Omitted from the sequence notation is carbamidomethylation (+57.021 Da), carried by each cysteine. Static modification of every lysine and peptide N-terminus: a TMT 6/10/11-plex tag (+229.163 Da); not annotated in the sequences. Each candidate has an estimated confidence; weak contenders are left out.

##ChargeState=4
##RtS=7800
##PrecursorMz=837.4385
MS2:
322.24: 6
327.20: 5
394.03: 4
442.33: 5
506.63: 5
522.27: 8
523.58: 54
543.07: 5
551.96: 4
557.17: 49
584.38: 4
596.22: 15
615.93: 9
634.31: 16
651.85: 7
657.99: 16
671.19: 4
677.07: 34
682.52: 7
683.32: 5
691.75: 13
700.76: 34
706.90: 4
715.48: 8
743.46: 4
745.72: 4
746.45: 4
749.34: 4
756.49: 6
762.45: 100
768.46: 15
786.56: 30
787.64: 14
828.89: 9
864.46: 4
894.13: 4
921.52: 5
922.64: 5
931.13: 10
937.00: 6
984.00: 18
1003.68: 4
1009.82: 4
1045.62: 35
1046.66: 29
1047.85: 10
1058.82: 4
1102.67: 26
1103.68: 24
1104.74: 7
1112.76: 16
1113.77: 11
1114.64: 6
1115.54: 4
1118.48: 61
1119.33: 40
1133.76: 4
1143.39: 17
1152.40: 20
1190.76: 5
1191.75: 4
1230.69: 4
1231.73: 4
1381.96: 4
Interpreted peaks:
322.24: y2
522.27: y4
523.58: y9^2
551.96: y10^2
557.17: b10^2
584.38: b4
615.93: y11^2
691.75: b13^2
715.48: b5
768.46: b6-H2O
786.56: b6
787.64: b6 M+1
931.13: b18^2
1045.62: y9
1046.66: y9 M+1
1102.67: y10
1112.76: b10
1113.77: b10 M+1
1118.48: y23^2
1230.69: y11
1231.73: y11 M+1
1381.96: b13
Leading candidate: AVALMAPAGTPATPPVEGGAGAQGPPETVAEFR (confidence 0.90)
Modifications: only the fixed ones | Intensity explained: 46% | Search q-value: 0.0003 | Protein: Actin-binding protein F (PAPYR_115, A0ABQ8UXR4) | Residues: 1278-1310 | Protein's organism: Paratrimastix pyriformis | Observed mass: 3345.725 Da | Order taken from the database: A1-L4, P7-T10, P11-T13, P14-G18, G19-A22, P25-V29, A30-E31, F32-R33

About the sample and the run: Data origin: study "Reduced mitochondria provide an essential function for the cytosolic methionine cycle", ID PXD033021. The biological source of the sample is Paratrimastix pyriformis. Experimental condition: material: cells; tmt channels: differential centrifugation subcellular fractions (LOPIT). The digestion used trypsin. Fragmentation: CID; instrument: Orbitrap Fusion. Fragments were measured at unit resolution, so match them within 0.5 m/z.